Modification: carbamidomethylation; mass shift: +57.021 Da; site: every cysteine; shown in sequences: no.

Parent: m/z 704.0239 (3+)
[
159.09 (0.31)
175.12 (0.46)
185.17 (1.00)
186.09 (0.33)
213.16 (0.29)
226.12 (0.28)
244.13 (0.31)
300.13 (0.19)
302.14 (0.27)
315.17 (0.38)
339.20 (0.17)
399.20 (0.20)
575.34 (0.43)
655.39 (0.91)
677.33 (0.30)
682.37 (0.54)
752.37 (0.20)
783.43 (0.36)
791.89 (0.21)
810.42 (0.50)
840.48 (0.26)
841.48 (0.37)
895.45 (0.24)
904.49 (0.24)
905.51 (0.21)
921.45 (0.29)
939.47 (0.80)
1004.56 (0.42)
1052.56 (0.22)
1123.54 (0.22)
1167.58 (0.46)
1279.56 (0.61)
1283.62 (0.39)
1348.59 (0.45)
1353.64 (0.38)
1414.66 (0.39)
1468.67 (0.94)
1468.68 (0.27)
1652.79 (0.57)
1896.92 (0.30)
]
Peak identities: 175.12 [y1]; 575.34 [y5]; 783.43 [y7]; 1283.62 [y13]; 1414.66 [y14]; 186.09 [b2]; 300.13 [b3]; 399.20 [b4]; 895.45 [y8-NH3]; 810.42 [b8-NH3]
Candidate sequences:
1. NANVVVVMGGN[+0.9840]AAEAHPVGFR, 75%
2. anything else, 25%
Measured neutral mass: 2109.050 Da

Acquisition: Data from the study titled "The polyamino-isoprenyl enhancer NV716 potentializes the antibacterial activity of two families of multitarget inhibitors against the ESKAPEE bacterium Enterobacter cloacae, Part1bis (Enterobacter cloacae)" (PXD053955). In terms of species, the sample is from Enterobacter cloacae. Sample details: strain: ATCC 23355; material: cell lysate; extract: streptavidin enrichment of click-labelled proteins. Proteolysis was carried out with trypsin. Instrument used: Q Exactive Plus. Multiply charged fragments may be listed at their singly charged m/z, since the data were charge-deconvoluted.